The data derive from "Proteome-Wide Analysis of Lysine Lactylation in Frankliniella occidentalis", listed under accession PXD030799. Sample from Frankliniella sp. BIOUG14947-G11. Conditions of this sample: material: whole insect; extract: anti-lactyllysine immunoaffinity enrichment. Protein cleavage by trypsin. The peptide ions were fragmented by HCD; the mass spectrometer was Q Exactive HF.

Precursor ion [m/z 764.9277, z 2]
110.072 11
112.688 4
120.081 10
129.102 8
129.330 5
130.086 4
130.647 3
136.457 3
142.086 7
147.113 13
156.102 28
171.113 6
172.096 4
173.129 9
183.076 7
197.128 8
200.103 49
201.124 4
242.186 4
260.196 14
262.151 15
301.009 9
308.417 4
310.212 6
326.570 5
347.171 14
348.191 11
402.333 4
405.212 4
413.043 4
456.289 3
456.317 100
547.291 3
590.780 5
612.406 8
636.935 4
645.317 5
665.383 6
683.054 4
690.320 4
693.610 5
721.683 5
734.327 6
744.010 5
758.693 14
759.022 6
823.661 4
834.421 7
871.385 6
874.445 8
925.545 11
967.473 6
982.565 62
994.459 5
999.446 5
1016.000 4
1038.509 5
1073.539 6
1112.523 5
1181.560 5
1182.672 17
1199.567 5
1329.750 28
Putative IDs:
#1 AQFK(lac)GGQQGVPVLK: 0.90
Chemical formula: C69H113N19O20; Theoretical neutral mass: 1527.8409 Da; Precursor mass error: -0.1 ppm; Share of listed intensity explained: 61%; Neutral mass: 1527.841 Da; Order not shown by the fragments: A1-Q2, G6-Q8, G9-V10, P11-V12
Peak identities:
110.072 11 ?
112.688 4 ?
120.081 10 Imm-F
129.102 8 y1-H2O
129.330 5 ?
130.086 4 y1-NH3
130.647 3 ?
136.457 3 ?
142.086 7 ?
147.113 13 y1
156.102 28 ?
171.113 6 ?
172.096 4 ?
173.129 9 ?
183.076 7 b2-NH3
197.128 8 internal VP
200.103 49 b2
201.124 4 ?
242.186 4 y2-H2O
260.196 14 y2
262.151 15 ?
301.009 9 ?
308.417 4 ?
310.212 6 internal PVL
326.570 5 ?
347.171 14 b3
348.191 11 internal FK(lac)
402.333 4 ?
405.212 4 internal FK(lac)G
413.043 4 ?
456.289 3 ?
456.317 100 y4
547.291 3 b4
590.780 5 ?
612.406 8 y6
636.935 4 ?
645.317 5 ?
665.383 6 y12^2
683.054 4 ?
690.320 4 ?
693.610 5 ?
721.683 5 ?
734.327 6 ?
744.010 5 ?
758.693 14 ?
759.022 6 ?
823.661 4 ?
834.421 7 ?
871.385 6 ?
874.445 8 ?
925.545 11 y9
967.473 6 ?
982.565 62 y10
994.459 5 ?
999.446 5 ?
1016.000 4 ?
1038.509 5 ?
1073.539 6 b10
1112.523 5 ?
1181.560 5 ?
1182.672 17 y11
1199.567 5 ?
1329.750 28 y12